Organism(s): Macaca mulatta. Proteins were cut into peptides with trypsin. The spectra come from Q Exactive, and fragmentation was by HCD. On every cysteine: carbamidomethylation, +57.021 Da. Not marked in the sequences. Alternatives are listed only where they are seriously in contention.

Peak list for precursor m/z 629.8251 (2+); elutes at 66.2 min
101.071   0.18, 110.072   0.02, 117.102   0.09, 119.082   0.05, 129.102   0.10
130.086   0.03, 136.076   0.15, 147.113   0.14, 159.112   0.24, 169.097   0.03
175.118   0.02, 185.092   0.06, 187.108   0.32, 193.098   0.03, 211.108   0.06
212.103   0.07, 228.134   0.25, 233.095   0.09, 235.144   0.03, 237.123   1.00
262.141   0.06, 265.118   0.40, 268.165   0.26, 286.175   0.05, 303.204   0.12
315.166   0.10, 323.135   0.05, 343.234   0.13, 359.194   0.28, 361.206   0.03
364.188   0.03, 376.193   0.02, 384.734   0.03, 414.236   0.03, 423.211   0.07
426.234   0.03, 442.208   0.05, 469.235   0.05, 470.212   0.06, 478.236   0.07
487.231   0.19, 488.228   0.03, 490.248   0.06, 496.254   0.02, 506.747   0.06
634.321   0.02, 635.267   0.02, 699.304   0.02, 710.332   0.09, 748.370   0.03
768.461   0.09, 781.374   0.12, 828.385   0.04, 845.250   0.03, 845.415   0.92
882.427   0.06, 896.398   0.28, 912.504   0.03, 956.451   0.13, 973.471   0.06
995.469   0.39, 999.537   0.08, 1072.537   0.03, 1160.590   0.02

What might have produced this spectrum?
VSVQPNFQPDK
Estimated probability: 0.99

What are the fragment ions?
y7 (845.415), b2 (187.108), y3 (359.194), b3-H2O (268.165), a2 (159.112), y8^2 (487.231), imm(Q) (101.071), y1 (147.113), y8-NH3 (956.451), y1-H2O (129.102), internal SVQ (315.166), y8-H2O^2 (478.236), y7^2 (423.211), y8 (973.471), y2 (262.141), y4-H2O (469.235), b3 (286.175), y7-NH3 (828.385), y1-NH3 (130.086), b2-H2O (169.097), y6 (748.370), b4 (414.236), y9 (1072.537), y5 (634.321)